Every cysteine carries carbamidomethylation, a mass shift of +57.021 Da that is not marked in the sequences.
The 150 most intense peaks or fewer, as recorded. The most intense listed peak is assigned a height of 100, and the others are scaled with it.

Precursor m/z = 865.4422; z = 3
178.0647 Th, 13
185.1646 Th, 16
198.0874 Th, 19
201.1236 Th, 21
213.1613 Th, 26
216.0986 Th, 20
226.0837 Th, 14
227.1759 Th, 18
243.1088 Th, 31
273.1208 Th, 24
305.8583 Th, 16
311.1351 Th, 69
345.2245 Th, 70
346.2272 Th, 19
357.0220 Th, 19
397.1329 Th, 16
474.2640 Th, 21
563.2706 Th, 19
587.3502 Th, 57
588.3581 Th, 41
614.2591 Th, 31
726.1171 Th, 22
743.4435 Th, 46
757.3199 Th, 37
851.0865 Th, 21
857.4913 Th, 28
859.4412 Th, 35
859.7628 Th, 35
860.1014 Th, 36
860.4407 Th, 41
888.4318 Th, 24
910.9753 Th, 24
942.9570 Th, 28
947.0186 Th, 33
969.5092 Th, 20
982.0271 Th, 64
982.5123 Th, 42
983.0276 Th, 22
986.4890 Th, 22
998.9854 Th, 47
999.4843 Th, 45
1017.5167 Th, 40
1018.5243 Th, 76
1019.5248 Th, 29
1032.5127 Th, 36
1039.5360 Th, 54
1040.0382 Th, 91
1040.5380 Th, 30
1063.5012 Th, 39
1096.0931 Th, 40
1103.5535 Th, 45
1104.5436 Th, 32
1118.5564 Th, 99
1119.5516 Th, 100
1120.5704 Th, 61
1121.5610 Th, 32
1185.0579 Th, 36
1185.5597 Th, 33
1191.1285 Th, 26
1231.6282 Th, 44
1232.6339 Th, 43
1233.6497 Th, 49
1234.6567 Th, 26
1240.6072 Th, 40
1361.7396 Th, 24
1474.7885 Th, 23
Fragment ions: nothing assigned
Candidates: not identified

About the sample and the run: Digest: trypsin. The method of fragmentation was HCD.